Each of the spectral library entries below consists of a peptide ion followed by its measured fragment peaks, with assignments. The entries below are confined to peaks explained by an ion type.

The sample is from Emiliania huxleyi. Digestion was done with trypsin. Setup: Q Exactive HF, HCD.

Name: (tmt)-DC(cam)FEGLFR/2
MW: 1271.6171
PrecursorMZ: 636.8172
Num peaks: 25
102.055 4 imm. E
112.087 5 imm. R-NH3
120.081 66 imm. F
133.043 2 imm. C(cam)
157.109 4 y1-H2O
158.093 20 y1-NH3
175.119 56 y1
230.170 100 intact tag
305.161 10 y2-NH3
317.203 3 a1
322.188 3 y2
345.197 19 b1
437.149 3 int C(cam)FE
475.266 2 y4-NH3
477.232 7 a2
492.293 16 y4
505.228 12 b2
624.302 9 a3
652.296 8 b3
753.344 3 a4
781.340 6 b4
838.361 19 b5
923.449 6 a6
928.434 10 y7
951.446 5 b6
How sure: 99%